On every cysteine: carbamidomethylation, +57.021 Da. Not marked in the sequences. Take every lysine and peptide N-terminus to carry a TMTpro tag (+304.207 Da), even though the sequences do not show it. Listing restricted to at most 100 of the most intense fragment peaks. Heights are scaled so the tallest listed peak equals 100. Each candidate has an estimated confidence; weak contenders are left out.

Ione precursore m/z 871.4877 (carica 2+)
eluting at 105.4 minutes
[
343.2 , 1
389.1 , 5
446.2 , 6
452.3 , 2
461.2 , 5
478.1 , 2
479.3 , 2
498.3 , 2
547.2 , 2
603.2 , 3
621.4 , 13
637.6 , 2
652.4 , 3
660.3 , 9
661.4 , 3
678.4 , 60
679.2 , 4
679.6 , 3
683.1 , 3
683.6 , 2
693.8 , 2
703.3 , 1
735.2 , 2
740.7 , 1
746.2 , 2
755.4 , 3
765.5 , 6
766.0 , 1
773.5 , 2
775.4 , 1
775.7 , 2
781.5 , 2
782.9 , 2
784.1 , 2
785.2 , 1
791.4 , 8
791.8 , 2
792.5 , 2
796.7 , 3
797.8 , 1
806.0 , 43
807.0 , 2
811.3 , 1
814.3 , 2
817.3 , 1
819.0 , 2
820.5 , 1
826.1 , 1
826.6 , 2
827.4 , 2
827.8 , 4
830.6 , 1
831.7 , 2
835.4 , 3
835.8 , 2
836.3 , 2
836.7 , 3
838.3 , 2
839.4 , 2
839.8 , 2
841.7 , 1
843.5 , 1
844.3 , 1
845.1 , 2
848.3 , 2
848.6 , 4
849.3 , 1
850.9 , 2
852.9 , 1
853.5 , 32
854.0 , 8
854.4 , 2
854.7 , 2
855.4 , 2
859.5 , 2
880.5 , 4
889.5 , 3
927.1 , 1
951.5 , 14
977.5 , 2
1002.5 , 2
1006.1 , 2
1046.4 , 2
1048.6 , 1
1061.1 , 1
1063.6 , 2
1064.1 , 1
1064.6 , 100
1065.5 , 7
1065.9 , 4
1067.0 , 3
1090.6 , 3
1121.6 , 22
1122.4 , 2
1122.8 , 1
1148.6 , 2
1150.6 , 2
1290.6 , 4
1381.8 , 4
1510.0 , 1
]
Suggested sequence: FTVLDAIGPYQTL 99%
Modified residues: only the fixed ones
Formula: C76[13C]7H129N15[15N]2O23
Explained intensity: 52%
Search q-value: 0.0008
Taxon: Streptomyces formicae
Neutral mass: 1740.961 Da
Stretches of unproven order: T2-V3, P9-Y10, Q11-L13
Annotation: 452.3 is b1, 603.2 is y5-H2O, 621.4 is y5, 652.4 is b3, 660.3 is y6-H2O, 678.4 is y6, 679.2 is y6 M+1, 765.5 is b4, 791.4 is y7, 880.5 is b5, 951.5 is b6, 977.5 is y9, 1064.6 is b7, 1065.5 is b7 M+1, 1090.6 is y10, 1121.6 is b8, 1290.6 is y12, 1381.8 is b10

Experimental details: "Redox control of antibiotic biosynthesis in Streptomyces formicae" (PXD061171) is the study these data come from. Organism of origin: Streptomyces formicae. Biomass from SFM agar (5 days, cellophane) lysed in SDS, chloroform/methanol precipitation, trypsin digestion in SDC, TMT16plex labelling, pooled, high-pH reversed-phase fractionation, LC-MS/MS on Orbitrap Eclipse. The digest was prepared with trypsin. Spectra were recorded on Orbitrap Eclipse using CID fragmentation. Fragment masses are of low resolution, good to about 0.5 m/z.